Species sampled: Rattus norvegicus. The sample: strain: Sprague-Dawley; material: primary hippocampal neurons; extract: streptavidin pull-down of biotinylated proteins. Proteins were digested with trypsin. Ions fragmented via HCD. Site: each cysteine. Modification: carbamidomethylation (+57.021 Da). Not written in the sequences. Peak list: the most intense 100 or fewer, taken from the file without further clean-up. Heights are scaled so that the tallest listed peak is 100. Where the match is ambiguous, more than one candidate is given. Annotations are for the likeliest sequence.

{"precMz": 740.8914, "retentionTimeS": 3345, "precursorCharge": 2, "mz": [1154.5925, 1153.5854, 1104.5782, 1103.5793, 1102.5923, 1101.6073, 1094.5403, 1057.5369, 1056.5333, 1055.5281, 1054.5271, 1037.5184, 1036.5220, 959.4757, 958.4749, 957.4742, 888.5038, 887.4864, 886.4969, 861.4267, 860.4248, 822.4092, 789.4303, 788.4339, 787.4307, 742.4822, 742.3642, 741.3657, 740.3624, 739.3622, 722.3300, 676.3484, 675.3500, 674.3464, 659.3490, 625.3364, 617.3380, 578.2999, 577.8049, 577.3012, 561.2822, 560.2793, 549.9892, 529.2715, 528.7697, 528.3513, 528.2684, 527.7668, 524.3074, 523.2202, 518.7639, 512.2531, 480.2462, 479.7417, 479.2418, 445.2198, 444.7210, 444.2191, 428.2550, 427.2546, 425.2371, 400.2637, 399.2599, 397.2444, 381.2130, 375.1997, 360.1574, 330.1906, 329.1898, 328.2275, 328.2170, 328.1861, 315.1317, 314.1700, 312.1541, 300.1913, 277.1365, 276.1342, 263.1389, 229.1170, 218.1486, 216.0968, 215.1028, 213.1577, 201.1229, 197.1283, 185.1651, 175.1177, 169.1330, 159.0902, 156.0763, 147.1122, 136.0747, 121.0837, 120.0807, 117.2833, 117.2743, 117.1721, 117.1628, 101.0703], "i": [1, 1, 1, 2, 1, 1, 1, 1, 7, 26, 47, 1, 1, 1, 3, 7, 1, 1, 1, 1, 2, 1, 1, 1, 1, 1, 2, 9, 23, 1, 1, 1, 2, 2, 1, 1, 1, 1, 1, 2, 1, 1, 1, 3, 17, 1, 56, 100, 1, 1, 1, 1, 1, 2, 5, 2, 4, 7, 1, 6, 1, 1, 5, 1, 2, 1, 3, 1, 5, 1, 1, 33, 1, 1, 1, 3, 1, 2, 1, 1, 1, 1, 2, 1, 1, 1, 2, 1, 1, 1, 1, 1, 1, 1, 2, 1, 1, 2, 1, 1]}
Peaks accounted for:
m/z 527.7668: y11(2+)
m/z 528.2684: y11(2+) isotope
m/z 1054.5271: y11
m/z 328.1861: b3
m/z 1055.5281: y11 isotope
m/z 528.7697: y11(2+) 2nd isotope
m/z 1056.5333: y11 2nd isotope
m/z 957.4742: y10
m/z 427.2546: b4
m/z 329.1898: b3 isotope
m/z 479.2418: y10(2+)
m/z 399.2599: a4
m/z 958.4749: y10 isotope
m/z 300.1913: a3
m/z 529.2715: y11(2+) 3rd isotope
m/z 215.1028: b2
m/z 577.3012: y12(2+)
m/z 479.7417: y10(2+) isotope
m/z 860.4248: y9
m/z 185.1651: IV-CO internal
m/z 1057.5369: y11 3rd isotope
m/z 229.1170: DI internal
m/z 425.2371: DIVP internal
m/z 1153.5854: y12
m/z 1036.5220: y11-H2O
m/z 577.8049: y12(2+) isotope
m/z 428.2550: b4 isotope
m/z 959.4757: y10 2nd isotope
m/z 1037.5184: y11-H2O isotope
m/z 400.2637: a4 isotope
m/z 524.3074: b5
m/z 213.1577: IV internal
m/z 861.4267: y9 isotope
m/z 197.1283: VP internal
m/z 1154.5925: y12 isotope
m/z 480.2462: y10(2+) 2nd isotope
m/z 169.1330: VP-CO internal
m/z 330.1906: b3 2nd isotope
m/z 625.3364: y13-NH3(2+)
m/z 175.1177: y1
m/z 201.1229: SL internal
m/z 518.7639: y11-H2O(2+)
m/z 216.0968: AGS internal
m/z 315.1317: ENA internal
m/z 617.3380: y6
What it could be:
* VDIVPPGGENAGSLR (90%)
Mods: none | Matched intensity: 80% | Bonds covered: 7 of 14 | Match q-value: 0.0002 | Protein's organism: Rattus norvegicus | Measured neutral mass: 1479.768 Da